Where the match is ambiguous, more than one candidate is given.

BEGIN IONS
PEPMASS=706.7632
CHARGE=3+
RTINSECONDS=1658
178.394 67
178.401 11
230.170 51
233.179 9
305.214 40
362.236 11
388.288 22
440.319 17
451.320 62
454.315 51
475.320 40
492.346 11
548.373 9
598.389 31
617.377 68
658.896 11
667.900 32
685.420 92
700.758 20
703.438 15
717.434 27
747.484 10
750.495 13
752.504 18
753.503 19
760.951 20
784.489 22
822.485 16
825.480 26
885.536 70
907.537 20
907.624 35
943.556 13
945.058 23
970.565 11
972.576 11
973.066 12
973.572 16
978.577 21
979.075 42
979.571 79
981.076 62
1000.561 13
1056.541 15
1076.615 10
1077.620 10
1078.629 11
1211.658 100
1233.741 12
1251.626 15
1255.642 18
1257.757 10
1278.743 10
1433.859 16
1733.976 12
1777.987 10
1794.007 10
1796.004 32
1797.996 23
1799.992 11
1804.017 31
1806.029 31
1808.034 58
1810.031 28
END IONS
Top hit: (tmtpro)-GLK(tmtpro)PNDTVSFK(tmtpro) [confident, 99%]
PTMs: a TMTpro tag on the N-terminus, a TMTpro tag on K3 and a TMTpro tag on K11
Chemical formula: C78[13C]21H163N17[15N]6O26
Mass error: +0.5 ppm
Matched intensity: 47%
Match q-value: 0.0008
From protein: NADH-cytochrome b5 reductase 2 (MCR1, P36060)
Location: 136-146
Precursor neutral mass: 2117.268 Da
Peptide ends: one end was not made by the enzyme
Order not shown by the fragments: P4-N5
Marked peaks:
* 305.214 = cleaved tag
* 362.236 = b1
* 451.320 = y1
* 454.315 = b3(2+)
* 475.320 = b2
* 598.389 = y2
* 617.377 = b6(2+)
* 658.896 = b7-H2O(2+)
* 667.900 = b7(2+)
* 685.420 = y3
* 700.758 = p-H2O(3+)
* 717.434 = b8(2+)
* 760.951 = b9(2+)
* 784.489 = y4
* 822.485 = y9(2+)
* 825.480 = b10-H2O(2+)
* 885.536 = y5
* 907.624 = b3
* 1000.561 = y6
* 1211.658 = y8
* 1233.741 = b6
* 1433.859 = b8

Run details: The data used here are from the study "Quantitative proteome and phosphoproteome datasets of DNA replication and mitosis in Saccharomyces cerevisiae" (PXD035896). Sample species: Saccharomyces cerevisiae. The proteins were cleaved with trypsin. Precursors were fragmented using HCD.